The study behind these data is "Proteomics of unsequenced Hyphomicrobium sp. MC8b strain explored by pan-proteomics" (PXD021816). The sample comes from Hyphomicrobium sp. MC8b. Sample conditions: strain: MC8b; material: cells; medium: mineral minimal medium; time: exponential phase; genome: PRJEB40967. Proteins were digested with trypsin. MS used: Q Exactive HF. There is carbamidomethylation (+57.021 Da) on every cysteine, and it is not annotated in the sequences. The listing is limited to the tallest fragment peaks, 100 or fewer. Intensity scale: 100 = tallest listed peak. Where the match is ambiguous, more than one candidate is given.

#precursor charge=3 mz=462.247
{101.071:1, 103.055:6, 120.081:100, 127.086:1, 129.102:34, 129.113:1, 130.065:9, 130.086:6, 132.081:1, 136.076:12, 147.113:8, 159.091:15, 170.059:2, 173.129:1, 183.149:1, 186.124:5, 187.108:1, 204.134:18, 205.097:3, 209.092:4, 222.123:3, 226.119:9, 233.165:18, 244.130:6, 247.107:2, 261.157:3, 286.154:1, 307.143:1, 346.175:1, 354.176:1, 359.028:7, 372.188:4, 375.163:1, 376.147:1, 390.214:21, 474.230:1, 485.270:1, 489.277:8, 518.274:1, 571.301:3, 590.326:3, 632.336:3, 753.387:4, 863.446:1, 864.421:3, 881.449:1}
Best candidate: FLDKQYTVWGK
Assignment confidence: 99%
Competing matches: -
Mods: none | Formula: C67H97N15O17 | Theoretical neutral mass: 1383.7187 Da | Matched intensity: 82% | Cleavages seen: 8 of 10 | Observed mass: 1383.719 Da | Stretches of unproven order: F1-L2, D3-K4
Peak assignments: 101.071 [immonium Q], 120.081 [immonium F], 129.102 [y1-H2O+], 130.086 [y1-NH3+], 136.076 [immonium Y], 147.113 [y1+], 159.091 [immonium W], 186.124 [y2-H2O+], 187.108 [y2-NH3+], 204.134 [y2+], 233.165 [a2+], 244.130 [b4-NH3++], 261.157 [b2+], 286.154 [int. VW], 372.188 [int. DKQ], 390.214 [y3+], 485.270 [int. LDKQ], 489.277 [y4+], 590.326 [y5+], 632.336 [b5+], 753.387 [y6+], 863.446 [y7-H2O+], 864.421 [y7-NH3+], 881.449 [y7+]